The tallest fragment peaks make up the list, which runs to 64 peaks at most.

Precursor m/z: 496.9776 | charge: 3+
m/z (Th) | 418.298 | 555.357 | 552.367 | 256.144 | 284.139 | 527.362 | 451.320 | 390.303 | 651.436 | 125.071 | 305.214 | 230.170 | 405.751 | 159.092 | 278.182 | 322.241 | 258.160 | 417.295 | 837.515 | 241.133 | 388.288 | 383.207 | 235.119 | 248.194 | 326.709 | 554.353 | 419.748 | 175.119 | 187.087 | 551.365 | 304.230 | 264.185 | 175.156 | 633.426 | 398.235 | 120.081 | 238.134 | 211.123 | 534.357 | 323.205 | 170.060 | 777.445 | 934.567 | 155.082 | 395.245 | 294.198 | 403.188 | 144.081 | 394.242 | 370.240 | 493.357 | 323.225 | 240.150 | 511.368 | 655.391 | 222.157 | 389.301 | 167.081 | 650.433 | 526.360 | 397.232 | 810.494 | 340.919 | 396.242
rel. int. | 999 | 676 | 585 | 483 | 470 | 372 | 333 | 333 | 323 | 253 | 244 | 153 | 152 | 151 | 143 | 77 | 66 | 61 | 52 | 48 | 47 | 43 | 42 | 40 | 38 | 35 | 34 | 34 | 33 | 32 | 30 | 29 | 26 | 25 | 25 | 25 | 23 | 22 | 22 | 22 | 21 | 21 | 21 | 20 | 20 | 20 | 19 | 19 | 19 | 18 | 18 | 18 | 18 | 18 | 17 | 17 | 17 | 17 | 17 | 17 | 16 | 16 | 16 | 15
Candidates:
  (tmtpro)-LHPWVTK(tmtpro), 98%
Formula: C59[13C]14H115N13[15N]4O15; Theoretical neutral mass: 1487.9110 Da; Error: +0.0 ppm; Intensity explained: 77%; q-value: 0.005; Taxon: Rattus norvegicus; Order not fixed by the main ion series: none
Fragment annotation: 451.320: y1, 552.367: y2, 651.436: y3, 837.515: y4, 934.567: y5, 418.298: b1, 555.357: b2, 278.182: b2^2, 326.709: b3^2, 419.748: b4^2, 534.357: y2-H2O, 633.426: y3-H2O, 390.303: a1, 527.362: a2, 235.119: internal HP, 256.144: internal PW-CO, 284.139: internal PW, 383.207: internal PWV, 159.092: imm W, 305.214: cleaved tag

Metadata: Organism of origin: Rattus norvegicus. Recorded for this sample: material: whole brain. Protease: trypsin. Instrument: Orbitrap Fusion, HCD.